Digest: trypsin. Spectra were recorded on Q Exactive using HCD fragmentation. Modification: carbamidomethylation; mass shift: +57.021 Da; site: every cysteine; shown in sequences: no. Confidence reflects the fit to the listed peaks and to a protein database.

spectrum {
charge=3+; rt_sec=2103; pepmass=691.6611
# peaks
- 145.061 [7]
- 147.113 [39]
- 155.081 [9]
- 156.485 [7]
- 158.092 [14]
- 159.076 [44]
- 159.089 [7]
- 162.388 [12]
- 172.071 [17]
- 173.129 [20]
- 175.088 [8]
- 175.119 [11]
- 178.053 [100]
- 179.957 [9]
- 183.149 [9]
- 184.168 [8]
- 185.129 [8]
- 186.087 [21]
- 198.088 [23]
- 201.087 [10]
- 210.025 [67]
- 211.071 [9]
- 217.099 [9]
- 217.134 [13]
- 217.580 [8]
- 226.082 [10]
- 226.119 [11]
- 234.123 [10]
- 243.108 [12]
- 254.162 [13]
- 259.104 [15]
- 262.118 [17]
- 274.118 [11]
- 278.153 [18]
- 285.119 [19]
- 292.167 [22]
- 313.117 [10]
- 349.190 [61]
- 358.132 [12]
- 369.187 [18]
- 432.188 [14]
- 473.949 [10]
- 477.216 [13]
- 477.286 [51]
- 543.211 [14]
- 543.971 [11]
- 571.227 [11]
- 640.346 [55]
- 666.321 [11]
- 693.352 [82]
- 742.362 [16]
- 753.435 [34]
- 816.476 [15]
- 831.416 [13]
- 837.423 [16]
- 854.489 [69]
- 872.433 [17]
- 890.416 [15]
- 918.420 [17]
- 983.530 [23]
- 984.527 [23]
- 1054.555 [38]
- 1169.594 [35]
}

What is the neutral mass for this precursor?
2071.961 Da = 3 × (m/z − 1.00728).

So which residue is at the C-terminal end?
Lysine (K).

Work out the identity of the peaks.
147.11 -> y1, 278.15 -> y2, 349.19 -> y3, 477.29 -> y4, 640.35 -> y5, 753.44 -> y6, 854.49 -> y7, 983.53 -> y8, 1054.56 -> y9, 1169.59 -> y10, 872.43 -> y15(2+), 159.08 -> b2, 477.22 -> b5, 198.09 -> b3-H2O, 313.12 -> b4-NH3, 259.10 -> internal SGN, 984.53 -> y8 M+1

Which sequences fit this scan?
ASGNFNANQDAETLYKAMK
Conf.: 0.99

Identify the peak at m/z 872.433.
The signal at m/z 872.433 corresponds to y15(2+), namely the last 15 residues (FNANQDAETLYKAMK), charge 2+.

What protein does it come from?
Annexin (LOC123739485, A0ABM3EFF0), residues 9 to 27; the same sequence is also encoded elsewhere (other genes: 4).

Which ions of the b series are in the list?
b2 and b5.

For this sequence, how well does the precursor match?
Expected m/z 691.6617; deviation -0.9 ppm.